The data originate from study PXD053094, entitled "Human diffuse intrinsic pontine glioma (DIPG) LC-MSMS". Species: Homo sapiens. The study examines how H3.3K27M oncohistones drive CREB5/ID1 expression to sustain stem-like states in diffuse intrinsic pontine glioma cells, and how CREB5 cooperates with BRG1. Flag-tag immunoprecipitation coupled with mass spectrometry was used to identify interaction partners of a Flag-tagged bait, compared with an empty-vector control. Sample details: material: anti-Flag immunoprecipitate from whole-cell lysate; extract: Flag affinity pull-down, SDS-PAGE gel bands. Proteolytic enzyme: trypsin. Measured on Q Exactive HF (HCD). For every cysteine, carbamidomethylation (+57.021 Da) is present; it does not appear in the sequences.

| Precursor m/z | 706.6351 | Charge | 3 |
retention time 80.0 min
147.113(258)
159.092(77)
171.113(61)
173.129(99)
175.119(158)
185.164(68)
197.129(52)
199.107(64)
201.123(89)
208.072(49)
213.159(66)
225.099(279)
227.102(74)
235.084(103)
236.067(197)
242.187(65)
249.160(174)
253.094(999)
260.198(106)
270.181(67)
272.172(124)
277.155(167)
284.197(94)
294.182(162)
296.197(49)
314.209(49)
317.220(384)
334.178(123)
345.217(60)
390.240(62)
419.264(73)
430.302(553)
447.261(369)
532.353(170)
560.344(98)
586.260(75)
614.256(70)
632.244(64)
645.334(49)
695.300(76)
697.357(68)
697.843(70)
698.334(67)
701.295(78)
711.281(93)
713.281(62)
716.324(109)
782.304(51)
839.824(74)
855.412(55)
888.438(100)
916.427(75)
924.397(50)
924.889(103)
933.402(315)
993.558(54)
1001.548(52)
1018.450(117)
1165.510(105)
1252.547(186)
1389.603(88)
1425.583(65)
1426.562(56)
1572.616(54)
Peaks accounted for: y(1) at 147.113, immonium W at 159.092, internal PE-CO at 199.107, a(2) at 225.099, internal PE at 227.102, b(2)-H2O at 235.084, b(2) at 253.094, y(2)-NH3 at 277.155, y(2) at 294.182, internal PESYH at 614.256, b(10)++ at 632.244, y(10)++ at 695.300, internal PESYHS at 701.295, b(6)-H2O at 711.281, b(12)++ at 782.304, y(6) at 855.412, y(14)-H2O++ at 924.397, y(14)-NH3++ at 924.889, y(14)++ at 933.402, y(7) at 1018.450, y(8) at 1165.510, y(9) at 1252.547, y(10) at 1389.603
First choice: DHPESYHSFM[+31.9898]WNNFFK, 90%
PTMs: dioxidation on M10 | Formula: C98H124N24O28S | Monoisotopic mass: 2116.8738 Da | Precursor mass error: +4.6 ppm | Explained intensity: 45% | Species: Homo sapiens